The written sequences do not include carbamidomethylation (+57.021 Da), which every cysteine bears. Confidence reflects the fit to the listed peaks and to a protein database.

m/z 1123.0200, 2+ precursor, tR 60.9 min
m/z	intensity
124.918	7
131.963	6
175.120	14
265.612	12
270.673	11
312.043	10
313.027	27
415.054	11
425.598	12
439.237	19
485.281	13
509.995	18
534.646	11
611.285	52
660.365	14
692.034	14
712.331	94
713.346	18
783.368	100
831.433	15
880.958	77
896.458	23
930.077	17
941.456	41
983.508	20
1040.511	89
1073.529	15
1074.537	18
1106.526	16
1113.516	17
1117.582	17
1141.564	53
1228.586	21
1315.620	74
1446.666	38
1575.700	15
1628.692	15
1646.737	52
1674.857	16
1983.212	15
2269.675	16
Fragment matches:
m/z 175.120: y1
m/z 439.237: y3
m/z 611.285: y5
m/z 712.331: y6
m/z 783.368: y7
m/z 896.458: y8
m/z 1040.511: y10
m/z 1073.529: y20^2
m/z 1141.564: y11
m/z 1228.586: y12
m/z 1315.620: y13
m/z 1446.666: y14
m/z 1575.700: y15
m/z 1646.737: y16
Best hit: [Acetyl]-GCLLIAEMSSTGSLATGDYTR
Estimated probability: 0.90
Modifications: acetylation on the N-terminus
Formula: C93H153N25O35S2
Theoretical neutral mass: 2244.0402 Da
Mass error: -6.6 ppm
From protein: Uridine 5'-monophosphate synthase (UMPS, P11172)
Protein's organism: Homo sapiens
Measured neutral mass: 2244.025 Da
Order not fixed by the main ion series: C2-I5, G12-S13, G17-D18, Y19-T20

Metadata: The sample was sourced from Homo sapiens. Protease: trypsin. The fragments were produced by HCD.